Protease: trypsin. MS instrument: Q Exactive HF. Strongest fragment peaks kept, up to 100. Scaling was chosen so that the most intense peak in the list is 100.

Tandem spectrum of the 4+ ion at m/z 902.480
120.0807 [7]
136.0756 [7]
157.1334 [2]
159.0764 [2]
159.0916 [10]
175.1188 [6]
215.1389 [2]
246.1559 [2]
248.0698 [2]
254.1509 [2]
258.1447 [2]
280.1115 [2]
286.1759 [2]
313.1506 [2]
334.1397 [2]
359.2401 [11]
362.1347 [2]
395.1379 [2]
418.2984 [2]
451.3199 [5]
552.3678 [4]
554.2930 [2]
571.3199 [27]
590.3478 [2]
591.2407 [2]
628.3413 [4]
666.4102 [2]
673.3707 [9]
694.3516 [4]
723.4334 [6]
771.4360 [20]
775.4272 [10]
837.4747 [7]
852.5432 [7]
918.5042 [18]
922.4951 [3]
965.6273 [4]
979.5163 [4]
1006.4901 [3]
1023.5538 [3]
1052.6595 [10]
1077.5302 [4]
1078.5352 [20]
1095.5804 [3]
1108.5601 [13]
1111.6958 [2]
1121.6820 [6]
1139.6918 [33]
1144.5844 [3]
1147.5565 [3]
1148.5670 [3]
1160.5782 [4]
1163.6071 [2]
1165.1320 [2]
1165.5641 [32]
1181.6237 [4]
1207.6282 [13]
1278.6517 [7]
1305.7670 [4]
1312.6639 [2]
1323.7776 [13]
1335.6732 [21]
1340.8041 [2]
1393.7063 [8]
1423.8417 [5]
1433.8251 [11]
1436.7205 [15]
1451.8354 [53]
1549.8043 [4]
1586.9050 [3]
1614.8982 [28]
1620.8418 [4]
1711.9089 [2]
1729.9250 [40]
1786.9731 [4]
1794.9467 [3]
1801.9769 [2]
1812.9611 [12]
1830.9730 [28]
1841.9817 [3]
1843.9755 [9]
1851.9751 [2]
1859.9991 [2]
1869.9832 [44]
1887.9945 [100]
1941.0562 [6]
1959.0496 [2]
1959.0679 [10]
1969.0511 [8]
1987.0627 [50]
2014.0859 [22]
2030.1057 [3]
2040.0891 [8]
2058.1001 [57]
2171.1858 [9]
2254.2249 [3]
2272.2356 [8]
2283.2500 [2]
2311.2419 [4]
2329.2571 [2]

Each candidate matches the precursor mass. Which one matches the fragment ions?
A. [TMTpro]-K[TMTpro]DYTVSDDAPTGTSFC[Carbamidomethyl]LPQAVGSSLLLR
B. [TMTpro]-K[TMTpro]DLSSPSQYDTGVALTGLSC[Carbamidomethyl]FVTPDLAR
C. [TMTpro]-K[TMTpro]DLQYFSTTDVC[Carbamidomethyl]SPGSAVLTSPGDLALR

Answer B: [TMTpro]-K[TMTpro]DLSSPSQYDTGVALTGLSC[Carbamidomethyl]FVTPDLAR. Count the b and y ions that match: 4 for A, 29 for B and 4 for C.

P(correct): 99%
Assignments: {"imm F": 120.0807, "imm Y": 136.0756, "internal-TG": 159.0764, "y(1)": 175.1188, "internal-LT": 215.1389, "y(2)": 246.1559, "internal-SC[Carbamidomethyl]": 248.0698, "internal-TGV": 258.1447, "internal-ALT": 286.1759, "internal-PSQ": 313.1506, "y(3)": 359.2401, "internal-SC[Carbamidomethyl]F": 395.1379, "y(5)-NH3": 554.2930, "y(5)": 571.3199, "internal-PSQYD": 591.2407, "y(7)": 771.4360, "b(2)": 852.5432, "y(8)": 918.5042, "b(3)": 965.6273, "b(4)": 1052.6595, "y(9)": 1078.5352, "a(5)": 1111.6958, "b(5)-H2O": 1121.6820, "b(5)": 1139.6918, "y(10)-H2O": 1147.5565, "b(17) 2+": 1165.1320, "y(10)": 1165.5641, "y(11)": 1278.6517, "b(7)-H2O": 1305.7670, "b(7)": 1323.7776, "y(12)": 1335.6732, "a(8)": 1423.8417, "b(8)-H2O": 1433.8251, "y(13)": 1436.7205, "b(8)": 1451.8354, "y(14)": 1549.8043, "a(9)": 1586.9050, "b(9)": 1614.8982, "y(15)": 1620.8418, "b(10)-H2O": 1711.9089, "b(10)": 1729.9250, "b(11)-H2O": 1812.9611, "b(11)": 1830.9730, "a(12)": 1859.9991, "b(12)-H2O": 1869.9832, "b(12)": 1887.9945, "a(13)": 1959.0679, "b(13)-H2O": 1969.0511, "b(13)": 1987.0627, "a(14)": 2030.1057, "b(14)-H2O": 2040.0891, "b(14)": 2058.1001, "b(15)": 2171.1858, "b(16)-H2O": 2254.2249, "b(16)": 2272.2356, "b(17)-H2O": 2311.2419, "b(17)": 2329.2571}
Likely interfering peptide: [TMTpro]-NSGMPSGAAAIAVLPVTLDTPM[Oxidation]NR, charge 3, m/z 901.81; its peaks: b(4) 694.3516, b(8) 1006.4901, b(9) 1077.5302, b(10) 1148.5670